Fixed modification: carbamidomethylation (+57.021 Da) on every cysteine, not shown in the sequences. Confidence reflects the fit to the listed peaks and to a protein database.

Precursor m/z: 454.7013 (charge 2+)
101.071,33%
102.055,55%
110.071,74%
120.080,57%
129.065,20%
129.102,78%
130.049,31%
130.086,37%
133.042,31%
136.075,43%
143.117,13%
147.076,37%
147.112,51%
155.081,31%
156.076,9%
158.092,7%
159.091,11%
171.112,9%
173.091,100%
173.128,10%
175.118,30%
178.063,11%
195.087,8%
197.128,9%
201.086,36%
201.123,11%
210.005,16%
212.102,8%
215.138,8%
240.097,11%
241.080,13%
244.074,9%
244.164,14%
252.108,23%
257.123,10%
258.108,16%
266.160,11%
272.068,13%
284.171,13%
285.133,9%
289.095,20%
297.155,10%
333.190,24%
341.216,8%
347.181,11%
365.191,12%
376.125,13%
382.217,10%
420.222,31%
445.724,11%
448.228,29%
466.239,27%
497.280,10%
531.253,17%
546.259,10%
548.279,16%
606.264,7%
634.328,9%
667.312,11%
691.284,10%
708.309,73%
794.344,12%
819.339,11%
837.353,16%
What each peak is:
147.112 → y1
333.190 → y2
420.222 → y3
548.279 → y4
708.309 → y5
837.353 → y6
201.086 → b2
129.102 → y1-H2O
130.086 → y1-NH3
531.253 → y4-NH3
691.284 → y5-NH3
819.339 → y6-H2O
173.091 → a2
376.125 → int(CQS)
101.071 → immonium Q
102.055 → immonium E
133.042 → immonium C(cam)
159.091 → immonium W
Match: AECQSWK (high, 99%)
PTMs: only the fixed ones
Calculated monoisotopic mass: 907.3858 Da
Mass error: +2.5 ppm
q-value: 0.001
From protein: Metalloendopeptidase (LOC116290089, A0A6P8HBG8)
Measured neutral mass: 907.388 Da
Specificity: one end was not made by the enzyme

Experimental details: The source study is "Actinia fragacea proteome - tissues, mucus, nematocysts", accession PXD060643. In terms of species, the sample is from Actinia fragacea. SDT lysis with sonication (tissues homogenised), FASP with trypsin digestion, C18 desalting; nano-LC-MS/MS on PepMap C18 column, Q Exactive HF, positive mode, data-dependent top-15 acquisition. Conditions of this sample: extract: SDT buffer protein extract, trypsin digest. Enzymatic digestion was performed using trypsin. The spectra were recorded on Q Exactive HF.